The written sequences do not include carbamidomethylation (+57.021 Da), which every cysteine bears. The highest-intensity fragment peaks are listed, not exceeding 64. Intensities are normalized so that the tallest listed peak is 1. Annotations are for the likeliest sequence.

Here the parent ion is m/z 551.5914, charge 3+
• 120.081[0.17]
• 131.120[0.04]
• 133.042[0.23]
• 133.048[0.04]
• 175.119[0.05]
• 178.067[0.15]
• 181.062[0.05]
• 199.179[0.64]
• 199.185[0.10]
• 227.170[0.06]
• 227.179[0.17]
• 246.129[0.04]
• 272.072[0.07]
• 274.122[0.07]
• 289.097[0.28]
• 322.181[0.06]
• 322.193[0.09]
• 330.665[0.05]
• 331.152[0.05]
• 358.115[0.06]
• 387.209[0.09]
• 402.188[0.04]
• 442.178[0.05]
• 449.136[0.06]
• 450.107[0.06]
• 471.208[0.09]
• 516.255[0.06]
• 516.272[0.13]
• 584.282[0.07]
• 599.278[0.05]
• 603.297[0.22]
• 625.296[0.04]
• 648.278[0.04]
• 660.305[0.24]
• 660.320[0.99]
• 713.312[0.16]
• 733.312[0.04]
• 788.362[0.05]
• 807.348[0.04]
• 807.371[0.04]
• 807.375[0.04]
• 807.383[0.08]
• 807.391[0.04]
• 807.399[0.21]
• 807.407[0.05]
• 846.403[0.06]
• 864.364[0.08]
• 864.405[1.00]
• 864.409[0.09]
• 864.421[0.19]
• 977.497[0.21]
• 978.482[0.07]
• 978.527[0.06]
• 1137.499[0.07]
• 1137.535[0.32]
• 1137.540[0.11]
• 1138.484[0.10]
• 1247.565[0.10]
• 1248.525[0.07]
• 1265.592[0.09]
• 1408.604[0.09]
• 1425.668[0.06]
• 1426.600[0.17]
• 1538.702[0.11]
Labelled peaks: 175.119: y1 | 322.193: y2 | 516.272: y4 | 603.297: y5 | 660.320: y6 | 330.665: y6^2 | 807.391: y7 | 864.409: y8 | 977.497: y9 | 1137.535: y10 | 1265.592: y11 | 713.312: y12^2 | 1538.702: y13 | 227.179: b2 | 387.209: b3 | 846.403: y8-18 | 1247.565: y11-18 | 1408.604: y12-17 | 199.179: a2 | 246.129: int LC-28 | 274.122: int LC | 289.097: int CQ | 120.081: immonium F | 133.042: immonium C(cam)
Shortlist:
1. LLCQCLGFGSGHFR selected as M+1 90%
Modifications: only the fixed ones | Explained intensity: 53% | Cleavages seen: 12 of 13 | Residues the ladder does not order: G11-H12

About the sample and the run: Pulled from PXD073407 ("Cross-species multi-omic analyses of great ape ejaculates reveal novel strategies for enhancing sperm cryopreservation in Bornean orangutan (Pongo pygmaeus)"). Organisms in this study: Pan troglodytes and Pongo pygmaeus. Proteolysis was carried out with trypsin. Instrument: Orbitrap Fusion.